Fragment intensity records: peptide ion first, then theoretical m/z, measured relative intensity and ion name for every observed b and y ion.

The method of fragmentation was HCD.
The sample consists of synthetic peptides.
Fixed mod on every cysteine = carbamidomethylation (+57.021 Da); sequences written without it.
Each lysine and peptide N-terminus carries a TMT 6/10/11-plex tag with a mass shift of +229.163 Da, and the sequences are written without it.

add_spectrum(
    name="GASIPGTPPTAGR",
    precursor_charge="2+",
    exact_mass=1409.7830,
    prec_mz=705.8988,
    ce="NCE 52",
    peaks=[(175.119,26,"y1"),(232.140,6,"y2"),(287.192,34,"b1"),(299.669,1,"y6++"),(303.178,9,"y3"),(358.229,54,"b2"),(404.225,3,"y4"),(445.261,100,"b3"),(501.278,8,"y5"),(558.345,34,"b4"),(598.331,16,"y6"),(655.398,1,"b5"),(712.419,8,"b6"),(756.400,1,"y8"),(813.467,2,"b7"),(853.453,6,"y9")]
)

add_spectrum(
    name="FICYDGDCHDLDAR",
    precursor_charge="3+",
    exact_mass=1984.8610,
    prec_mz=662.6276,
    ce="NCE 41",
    peaks=[(175.119,21,"y1"),(246.156,100,"y2"),(361.183,5,"y3"),(363.680,6,"y6++"),(377.239,41,"b1"),(443.695,2,"y7++"),(474.267,14,"y4"),(490.323,32,"b2"),(589.294,22,"y5"),(650.353,24,"b3"),(726.353,9,"y6"),(756.808,2,"b10++"),(813.417,3,"b4"),(886.384,5,"y7"),(928.444,9,"b5"),(985.465,2,"b6"),(1058.432,3,"y9"),(1100.492,10,"b7"),(1173.459,2,"y10"),(1260.523,2,"b8")]
)

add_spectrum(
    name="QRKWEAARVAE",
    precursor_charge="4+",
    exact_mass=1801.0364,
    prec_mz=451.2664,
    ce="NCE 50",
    peaks=[(148.060,100,"y1"),(219.098,30,"y2"),(257.669,19,"b2++"),(353.227,20,"b4+++"),(358.229,82,"b1"),(396.241,53,"b5+++"),(419.920,17,"b6+++"),(443.599,8,"b7+++"),(514.330,40,"b2"),(545.304,33,"y5"),(593.858,39,"b5++"),(616.341,86,"y6"),(629.377,13,"b6++"),(644.864,11,"y9++"),(664.896,14,"b7++"),(745.384,48,"y7"),(792.480,18,"b9++"),(931.463,17,"y8")]
)

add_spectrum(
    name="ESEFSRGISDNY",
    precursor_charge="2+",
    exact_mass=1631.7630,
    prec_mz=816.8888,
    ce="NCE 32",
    peaks=[(182.081,1,"y1"),(296.124,2,"y2"),(359.213,11,"b1"),(446.245,3,"b2"),(483.248,8,"b6++"),(511.759,2,"b7++"),(568.301,2,"b8++"),(575.287,10,"b3"),(611.817,3,"b9++"),(669.330,100,"b10++"),(722.356,8,"b4"),(726.352,15,"b11++"),(809.388,6,"b5"),(824.390,1,"y7"),(911.422,2,"y8"),(965.489,1,"b6"),(1058.490,6,"y9"),(1187.533,2,"y10"),(1274.565,12,"y11")]
)